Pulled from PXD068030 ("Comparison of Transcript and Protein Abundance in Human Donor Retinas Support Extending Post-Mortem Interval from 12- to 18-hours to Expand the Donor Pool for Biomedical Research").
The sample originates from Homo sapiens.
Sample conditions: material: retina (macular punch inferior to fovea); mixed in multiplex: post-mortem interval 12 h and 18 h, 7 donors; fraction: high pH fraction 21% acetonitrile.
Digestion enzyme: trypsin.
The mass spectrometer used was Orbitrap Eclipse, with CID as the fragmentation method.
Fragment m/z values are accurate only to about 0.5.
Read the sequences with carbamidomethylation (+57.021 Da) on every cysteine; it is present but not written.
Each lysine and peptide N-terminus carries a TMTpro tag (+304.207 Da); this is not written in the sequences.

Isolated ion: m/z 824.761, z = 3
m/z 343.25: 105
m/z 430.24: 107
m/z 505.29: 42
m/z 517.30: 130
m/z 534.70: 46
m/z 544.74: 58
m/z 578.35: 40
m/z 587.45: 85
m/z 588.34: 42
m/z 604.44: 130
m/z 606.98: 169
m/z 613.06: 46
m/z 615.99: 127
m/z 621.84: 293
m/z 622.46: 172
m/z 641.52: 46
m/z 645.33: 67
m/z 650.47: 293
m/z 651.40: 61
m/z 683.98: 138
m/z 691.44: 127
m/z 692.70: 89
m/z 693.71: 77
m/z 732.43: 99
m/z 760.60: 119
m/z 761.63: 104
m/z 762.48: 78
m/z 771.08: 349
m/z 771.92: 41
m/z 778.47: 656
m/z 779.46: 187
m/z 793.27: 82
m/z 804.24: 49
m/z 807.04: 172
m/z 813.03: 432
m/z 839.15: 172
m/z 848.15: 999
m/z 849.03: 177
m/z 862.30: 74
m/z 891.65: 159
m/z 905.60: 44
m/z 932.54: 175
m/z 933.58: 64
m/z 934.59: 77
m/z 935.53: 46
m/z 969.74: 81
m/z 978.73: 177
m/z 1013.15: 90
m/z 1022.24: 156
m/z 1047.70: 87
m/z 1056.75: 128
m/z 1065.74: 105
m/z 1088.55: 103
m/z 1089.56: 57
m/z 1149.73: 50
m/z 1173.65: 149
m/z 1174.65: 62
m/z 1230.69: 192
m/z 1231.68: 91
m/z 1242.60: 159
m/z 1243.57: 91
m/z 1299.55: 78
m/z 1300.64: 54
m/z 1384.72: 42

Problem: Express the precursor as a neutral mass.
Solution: 2471.261 Da, calculated as (m/z − 1.00728) × 3.

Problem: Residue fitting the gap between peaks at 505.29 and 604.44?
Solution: The gap amounts to 99.15; the matching residue is valine (V) at residue mass 99.07.

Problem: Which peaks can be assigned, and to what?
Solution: y3 (343.25), y4 (430.24), y5 (517.30), y7 (645.33), y8 (732.43), y12 (1088.55), y12^2 (544.74), y14 (1242.60), y14^2 (621.84), y15 (1299.55), y15^2 (650.47), y18^2 (771.08), y20^2 (848.15), y21^2 (891.65), b2 (505.29), b3 (604.44), b4 (691.44), b5 (778.47), b7 (932.54), b10 (1173.65), b11 (1230.69), b11^2 (615.99), b13 (1384.72), b20^2 (978.73), b21^2 (1022.24), b22^2 (1065.74), b24^2 (1149.73), y20-H2O^2 (839.15), b13-H2O^2 (683.98), b18-H2O^2 (905.60), b20-H2O^2 (969.74), b21-H2O^2 (1013.15), b22-H2O^2 (1056.75), b5 13C (779.46), b7 13C (933.58), y12 13C (1089.56), b10 13C (1174.65), b11 13C (1231.68), y14 13C (1243.57), y15 13C (1300.64)

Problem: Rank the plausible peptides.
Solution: TVVSSPGPGSGPGPGTTSGASSPAR (very strong)

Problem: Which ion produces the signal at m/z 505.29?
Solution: Assignment for m/z 505.29: b2, i.e. the first 2 residues (TV), charge 1+.

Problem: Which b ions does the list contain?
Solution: b2, b3, b4, b5, b7, b10, b11, b13, b20, b21, b22 and b24.

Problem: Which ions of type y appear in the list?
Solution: y3, y4, y5, y7, y8, y12, y14, y15, y18, y20 and y21.